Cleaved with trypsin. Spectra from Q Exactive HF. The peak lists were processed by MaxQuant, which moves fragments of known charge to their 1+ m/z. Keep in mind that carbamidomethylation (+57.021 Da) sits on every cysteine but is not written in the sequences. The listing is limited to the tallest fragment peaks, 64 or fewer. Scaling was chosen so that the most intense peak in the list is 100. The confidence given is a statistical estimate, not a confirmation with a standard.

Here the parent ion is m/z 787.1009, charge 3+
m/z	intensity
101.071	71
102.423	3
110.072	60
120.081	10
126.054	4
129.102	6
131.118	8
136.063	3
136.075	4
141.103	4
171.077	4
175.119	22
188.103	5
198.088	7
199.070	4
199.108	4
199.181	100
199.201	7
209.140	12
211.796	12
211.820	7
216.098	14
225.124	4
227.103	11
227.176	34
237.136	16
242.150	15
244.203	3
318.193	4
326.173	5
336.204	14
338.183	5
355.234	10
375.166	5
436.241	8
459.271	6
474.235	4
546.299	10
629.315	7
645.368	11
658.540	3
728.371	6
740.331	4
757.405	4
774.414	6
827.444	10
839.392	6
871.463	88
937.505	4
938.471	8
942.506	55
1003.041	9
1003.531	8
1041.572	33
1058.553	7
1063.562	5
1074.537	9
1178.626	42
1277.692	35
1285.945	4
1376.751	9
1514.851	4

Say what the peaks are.
  175.119 y1
  459.271 y4
  546.299 y5
  645.368 y6
  774.414 y7
  871.463 y8
  436.241 y8^2
  942.506 y9
  1041.572 y10
  1178.626 y11
  1277.692 y12
  1376.751 y13
  757.405 y14^2
  1003.041 y19^2
  227.176 b2
  355.234 b3
  1058.553 y20-17^2
  199.181 a2
  188.103 int. QS-28
  198.088 int. QS-18
  199.108 int. PE-28
  209.140 int. VH-28
  216.098 int. QS
  227.103 int. PE
  237.136 int. VH
  242.150 int. LQ
  326.173 int. PEV
  336.204 int. VHV
  338.183 int. TVH
  101.071 immonium Q
  110.072 immonium H
  120.081 immonium F

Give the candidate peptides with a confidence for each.
LLQSGFTVHVVHVAPEVSGQVR
Assignment confidence: 99%

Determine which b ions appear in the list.
b2 and b3.